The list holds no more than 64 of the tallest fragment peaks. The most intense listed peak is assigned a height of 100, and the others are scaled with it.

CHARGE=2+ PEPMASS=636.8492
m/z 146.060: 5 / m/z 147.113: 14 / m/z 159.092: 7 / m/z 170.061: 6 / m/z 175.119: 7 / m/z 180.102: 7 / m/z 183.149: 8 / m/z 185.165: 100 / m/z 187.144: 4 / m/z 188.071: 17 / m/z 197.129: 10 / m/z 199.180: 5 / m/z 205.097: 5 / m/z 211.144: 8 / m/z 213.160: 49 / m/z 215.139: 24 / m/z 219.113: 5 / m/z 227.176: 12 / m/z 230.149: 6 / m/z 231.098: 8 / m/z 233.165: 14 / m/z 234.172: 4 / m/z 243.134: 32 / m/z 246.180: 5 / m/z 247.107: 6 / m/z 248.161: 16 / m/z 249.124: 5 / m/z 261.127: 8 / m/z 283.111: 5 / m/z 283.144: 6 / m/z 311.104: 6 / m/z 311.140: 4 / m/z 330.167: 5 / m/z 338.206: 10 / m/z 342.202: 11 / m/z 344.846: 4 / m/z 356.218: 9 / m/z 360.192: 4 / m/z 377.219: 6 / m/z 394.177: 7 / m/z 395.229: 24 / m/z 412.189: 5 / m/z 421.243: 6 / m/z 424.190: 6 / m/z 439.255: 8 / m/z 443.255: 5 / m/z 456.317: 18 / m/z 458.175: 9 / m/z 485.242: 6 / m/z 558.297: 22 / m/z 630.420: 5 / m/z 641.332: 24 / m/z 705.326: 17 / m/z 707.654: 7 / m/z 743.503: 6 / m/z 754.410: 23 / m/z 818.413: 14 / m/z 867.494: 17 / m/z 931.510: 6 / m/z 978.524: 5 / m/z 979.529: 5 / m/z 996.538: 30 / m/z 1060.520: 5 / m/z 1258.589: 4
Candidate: VLELLM(ox)YFTK
Confidence in the match: 0.99
Elemental formula: C61H97N11O16S
Theoretical neutral mass: 1271.6835 Da
Error: +0.2 ppm
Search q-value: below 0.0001
From protein: Nipped-B-like protein (NIPBL, Q6KC79)
Order taken from the database: V1-L2
Fragment matches:
185.165  a(2)
213.160  b(2)
996.538  y(8)-CH4SO
641.332  y(5)-CH4SO
395.229  y(3)
754.410  y(6)-CH4SO
558.297  y(4)
867.494  y(7)-CH4SO
705.326  y(5)
248.161  y(2)
818.413  y(6)
147.113  y(1)
342.202  b(3)
338.206  int(LEL-H2O)
356.218  int(LEL)
458.175  int(M(ox)YF)
394.177  int(YFT-H2O)
424.190  int(LM(ox)Y)
230.149  y(2)-H2O
377.219  y(3)-H2O
412.189  int(YFT)

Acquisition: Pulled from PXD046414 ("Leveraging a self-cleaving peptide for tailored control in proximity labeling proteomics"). Taxonomy: Homo sapiens. The sample: material: cells; extract: streptavidin pull-down of biotinylated proteins. Enzyme used for proteolysis: trypsin. Spectra were acquired on Q Exactive HF. Multiply charged fragments may be listed at their singly charged m/z, since the data were charge-deconvoluted.